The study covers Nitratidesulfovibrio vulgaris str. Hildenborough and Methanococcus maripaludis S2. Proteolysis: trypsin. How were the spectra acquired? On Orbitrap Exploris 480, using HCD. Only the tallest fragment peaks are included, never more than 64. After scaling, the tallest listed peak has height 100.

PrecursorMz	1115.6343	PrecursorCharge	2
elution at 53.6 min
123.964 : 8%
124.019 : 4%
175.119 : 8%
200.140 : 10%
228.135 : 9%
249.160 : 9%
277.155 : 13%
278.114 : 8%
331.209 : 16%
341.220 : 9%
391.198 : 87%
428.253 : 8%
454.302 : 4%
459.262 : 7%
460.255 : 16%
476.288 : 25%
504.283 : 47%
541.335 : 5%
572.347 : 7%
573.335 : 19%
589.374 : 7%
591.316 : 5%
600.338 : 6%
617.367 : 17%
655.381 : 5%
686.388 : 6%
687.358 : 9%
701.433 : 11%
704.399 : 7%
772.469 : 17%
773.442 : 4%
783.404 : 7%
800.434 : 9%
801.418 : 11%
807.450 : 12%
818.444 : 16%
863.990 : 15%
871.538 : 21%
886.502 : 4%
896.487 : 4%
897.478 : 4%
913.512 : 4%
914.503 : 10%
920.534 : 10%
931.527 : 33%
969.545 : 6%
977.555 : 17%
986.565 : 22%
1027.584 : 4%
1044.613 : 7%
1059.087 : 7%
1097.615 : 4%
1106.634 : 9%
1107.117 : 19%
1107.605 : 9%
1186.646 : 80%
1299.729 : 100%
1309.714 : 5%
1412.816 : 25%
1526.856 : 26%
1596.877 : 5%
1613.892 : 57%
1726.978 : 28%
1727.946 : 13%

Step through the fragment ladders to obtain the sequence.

Neutral mass 2229.254 Da (precursor m/z 1115.6343, 2+).

y ladder, read from the C-terminal end, beginning with water plus a proton (19.018):
y1 175.119: +156.101 = R
y(n) 331.209: +156.090 = possibly R, or G + V (order not shown)
y(n) 460.255: +129.046 = E
y(n) 573.335: +113.080 = L/I
y(n) 701.433: +128.098 = K
y(n) 772.469: +71.036 = A
y(n) 871.538: +99.069 = V
y(n) 986.565: +115.027 = D
y(n) 1186.646: +200.081 = possibly A + E, or C + P (order not shown)
y(n) 1299.729: +113.083 = L/I
y(n) 1412.816: +113.087 = L/I
y(n) 1526.856: +114.040 = N
y(n) 1613.892: +87.036 = S
y(n) 1726.978: +113.086 = L/I
Between the last y ion and the whole peptide (MH+): 503.28 = an unassigned stretch

b ions: N-terminus first, starting mass one proton (1.007):
b2 277.155: +276.148 = possibly L/I + Y (order not shown)
b3 391.198: +114.043 = N
b4 504.283: +113.085 = L/I
b5 617.367: +113.084 = L/I
b6 704.399: +87.032 = S
b7 818.444: +114.045 = N
b8 931.527: +113.083 = L/I
b9 1044.613: +113.086 = L/I

That gives {276.148}NLLSNLL{200.081}DVAKLE{156.090}R; these steps do not settle the rest. Each L may be isoleucine.

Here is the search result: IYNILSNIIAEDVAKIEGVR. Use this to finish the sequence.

276.148: IY, 276.147 by calculation
200.081: AE, 200.080 by calculation
156.090: GV, 156.090 by calculation
Calculated mass 2229.237 Da; observed 2229.254 Da.

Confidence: almost certain, 99%
Annotation: 1299.729 = y12 | 391.198 = b3 | 1186.646 = y11 | 1613.892 = y15 | 504.283 = b4 | 931.527 = b8 | 1726.978 = y16 | 1526.856 = y14 | 1412.816 = y13 | 476.288 = a4 | 986.565 = y9 | 871.538 = y8 | 573.335 = y5 | 1107.117 = parent-NH3^2 | 617.367 = b5 | 772.469 = y7 | 977.555 = y18^2 | 331.209 = y3 | 818.444 = b7 | 460.255 = y4 | 863.990 = y16^2 | 277.155 = b2 | 807.450 = y15^2 | 701.433 = y6 | 801.418 = b7-NH3 | 914.503 = b8-NH3 | 200.140 = int. AK | 920.534 = y17^2 | 228.135 = int. NI | 249.160 = a2 | 341.220 = int. NIL | 800.434 = b7-H2O | 1106.634 = parent-H2O^2 | 278.114 = int. YN | 175.119 = y1 | 428.253 = int. NILS | 1044.613 = b9 | 589.374 = a5 | 1059.087 = y19^2 | 704.399 = b6 | 600.338 = b5-NH3 | 686.388 = b6-H2O | 969.545 = y9-NH3 | 1596.877 = y15-NH3 | 1027.584 = b9-NH3 | 913.512 = b8-H2O